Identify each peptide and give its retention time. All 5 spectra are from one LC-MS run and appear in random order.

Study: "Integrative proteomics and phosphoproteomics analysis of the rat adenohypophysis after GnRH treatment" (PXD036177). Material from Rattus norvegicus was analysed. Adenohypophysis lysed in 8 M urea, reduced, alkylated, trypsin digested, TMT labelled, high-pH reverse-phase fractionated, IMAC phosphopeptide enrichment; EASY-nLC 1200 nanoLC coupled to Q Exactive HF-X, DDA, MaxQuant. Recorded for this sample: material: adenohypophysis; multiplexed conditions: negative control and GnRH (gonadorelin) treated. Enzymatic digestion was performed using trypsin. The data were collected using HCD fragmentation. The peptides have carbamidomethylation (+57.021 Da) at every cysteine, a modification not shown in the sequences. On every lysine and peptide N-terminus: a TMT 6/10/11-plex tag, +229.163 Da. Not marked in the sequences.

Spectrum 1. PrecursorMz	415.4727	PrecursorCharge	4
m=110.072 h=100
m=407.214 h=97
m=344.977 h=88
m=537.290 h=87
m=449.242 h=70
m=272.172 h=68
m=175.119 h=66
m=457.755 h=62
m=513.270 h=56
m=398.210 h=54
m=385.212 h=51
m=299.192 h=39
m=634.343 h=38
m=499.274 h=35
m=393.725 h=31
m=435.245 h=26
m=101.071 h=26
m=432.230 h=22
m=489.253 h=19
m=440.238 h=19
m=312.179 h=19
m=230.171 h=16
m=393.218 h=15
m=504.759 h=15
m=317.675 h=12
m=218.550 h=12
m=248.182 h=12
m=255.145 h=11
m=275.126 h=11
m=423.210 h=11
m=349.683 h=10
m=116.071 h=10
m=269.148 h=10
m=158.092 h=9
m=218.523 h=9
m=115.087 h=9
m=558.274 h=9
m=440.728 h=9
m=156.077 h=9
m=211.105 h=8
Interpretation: DRGPGGQQPPQHR (firm)
Fragment ions: y1+ 175.119; y2+ 312.179; y3+ 440.238; y4+ 537.290; y4++ 269.148; y5+ 634.343; y5++ 317.675; b6++ 385.212; b7++ 449.242; b8++ 513.270; y1-NH3+ 158.092; y3-NH3+ 423.210; b7-NH3++ 440.728; b8-NH3++ 504.759; imm Q 101.071; imm H 110.072; intact tag 230.171
Retention time: 5.4 min

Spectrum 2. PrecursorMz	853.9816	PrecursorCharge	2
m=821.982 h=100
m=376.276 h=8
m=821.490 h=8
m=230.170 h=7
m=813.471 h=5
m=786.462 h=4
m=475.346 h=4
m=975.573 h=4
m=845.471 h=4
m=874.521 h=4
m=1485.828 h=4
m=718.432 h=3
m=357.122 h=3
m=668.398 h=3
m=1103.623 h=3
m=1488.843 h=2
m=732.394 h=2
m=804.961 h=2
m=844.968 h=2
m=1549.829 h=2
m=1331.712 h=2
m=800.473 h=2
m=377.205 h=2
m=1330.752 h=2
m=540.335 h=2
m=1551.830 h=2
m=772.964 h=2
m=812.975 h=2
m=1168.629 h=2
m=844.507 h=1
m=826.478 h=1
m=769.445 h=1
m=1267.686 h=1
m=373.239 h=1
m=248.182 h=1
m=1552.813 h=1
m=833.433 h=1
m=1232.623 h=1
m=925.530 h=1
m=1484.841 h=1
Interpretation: M(ox)NLQTGVNEVK (firm)
Fragment ions: y1+ 376.276; y2+ 475.346; y4+ 718.432; y6+ 874.521; y7+ 975.573; y8+ 1103.623; y10+ 1330.752; b1+ 377.205; b4+ 732.394; b5+ 833.433; b9+ 1232.623; y5-NH3+ 800.473; b3-CH4SO+ 540.335; b4-CH4SO+ 668.398; b5-CH4SO+ 769.445; b7-CH4SO+ 925.530; b10-CH4SO+ 1267.686; precursor-CH4SO++ 821.982; precursor-H2O++ 844.968; precursor-NH3++ 845.471; intact tag 230.170
Retention time: 28.4 min

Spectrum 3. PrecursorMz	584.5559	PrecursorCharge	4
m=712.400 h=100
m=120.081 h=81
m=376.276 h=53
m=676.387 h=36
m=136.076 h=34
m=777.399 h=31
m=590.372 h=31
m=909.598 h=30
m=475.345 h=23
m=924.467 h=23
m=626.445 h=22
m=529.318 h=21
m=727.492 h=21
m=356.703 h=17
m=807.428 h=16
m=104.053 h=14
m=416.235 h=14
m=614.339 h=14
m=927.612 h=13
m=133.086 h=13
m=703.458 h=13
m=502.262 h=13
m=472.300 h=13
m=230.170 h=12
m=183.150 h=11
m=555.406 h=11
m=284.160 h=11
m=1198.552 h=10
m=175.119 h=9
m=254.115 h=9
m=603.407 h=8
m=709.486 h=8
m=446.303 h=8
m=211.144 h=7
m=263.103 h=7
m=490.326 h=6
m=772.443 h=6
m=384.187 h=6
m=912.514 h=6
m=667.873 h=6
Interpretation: ADIFMFDEPSSYLDVK (firm)
Fragment ions: y1+ 376.276; y2+ 475.345; y3+ 590.372; y4+ 703.458; b2+ 416.235; b3+ 529.318; b4+ 676.387; b5+ 807.428; internal FD 263.103; imm M 104.053; imm F 120.081; imm Y 136.076; intact tag 230.170
Apparently also in the isolation window: VLLATLSIPITPER/3 at m/z 584.70, with y1+ 175.119; y4+ 502.262; b3+ 555.406; b4+ 626.445; y6+ 712.400; b5+ 727.492; y8+ 912.514; b7+ 927.612
Retention time: 52.7 min

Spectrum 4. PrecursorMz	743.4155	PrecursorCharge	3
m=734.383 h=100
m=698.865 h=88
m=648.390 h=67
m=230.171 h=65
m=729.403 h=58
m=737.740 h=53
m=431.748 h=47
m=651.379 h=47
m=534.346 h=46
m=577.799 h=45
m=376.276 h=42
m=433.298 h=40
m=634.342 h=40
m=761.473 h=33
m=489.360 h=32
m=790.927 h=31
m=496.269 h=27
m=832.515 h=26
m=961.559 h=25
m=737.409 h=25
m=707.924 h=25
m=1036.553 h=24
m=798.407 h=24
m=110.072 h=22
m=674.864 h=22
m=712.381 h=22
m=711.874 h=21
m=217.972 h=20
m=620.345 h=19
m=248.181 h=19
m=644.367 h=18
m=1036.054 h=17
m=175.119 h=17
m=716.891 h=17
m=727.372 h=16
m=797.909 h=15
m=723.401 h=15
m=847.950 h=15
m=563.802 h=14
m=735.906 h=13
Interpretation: KCDEYIEALNTGK (firm)
Fragment ions: y1+ 376.276; y2+ 433.298; y3+ 534.346; y4+ 648.390; y5+ 761.473; y6+ 832.515; y7+ 961.559; b3++ 431.748; b4++ 496.269; b5++ 577.799; b6++ 634.342; b7++ 698.865; b8++ 734.383; b9++ 790.927; b10++ 847.950; precursor-H2O+++ 737.409; precursor-NH3+++ 737.740; intact tag 230.171
Retention time: 36.4 min

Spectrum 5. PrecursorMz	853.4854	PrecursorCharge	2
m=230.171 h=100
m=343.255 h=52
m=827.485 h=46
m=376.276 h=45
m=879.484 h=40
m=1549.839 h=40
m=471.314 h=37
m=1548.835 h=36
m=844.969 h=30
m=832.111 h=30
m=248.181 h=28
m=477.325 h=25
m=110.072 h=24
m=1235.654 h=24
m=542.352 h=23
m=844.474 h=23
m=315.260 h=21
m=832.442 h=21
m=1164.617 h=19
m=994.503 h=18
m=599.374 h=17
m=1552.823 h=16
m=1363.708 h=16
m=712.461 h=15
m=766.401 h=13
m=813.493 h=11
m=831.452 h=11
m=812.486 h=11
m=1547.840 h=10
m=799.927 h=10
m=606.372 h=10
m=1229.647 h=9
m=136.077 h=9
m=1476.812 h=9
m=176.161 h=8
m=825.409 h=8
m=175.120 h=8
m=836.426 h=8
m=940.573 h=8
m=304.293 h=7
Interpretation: LQAGIDLCETK (firm)
Fragment ions: y1+ 376.276; y2+ 477.325; y3+ 606.372; y4+ 766.401; y5+ 879.484; y6+ 994.503; y8+ 1164.617; y9+ 1235.654; y10+ 1363.708; b1+ 343.255; b2+ 471.314; b3+ 542.352; b4+ 599.374; b5+ 712.461; b6+ 827.485; b7+ 940.573; b9+ 1229.647; a1+ 315.260; precursor-H2O++ 844.474; precursor-NH3++ 844.969; intact tag 230.171
Retention time: 41.0 min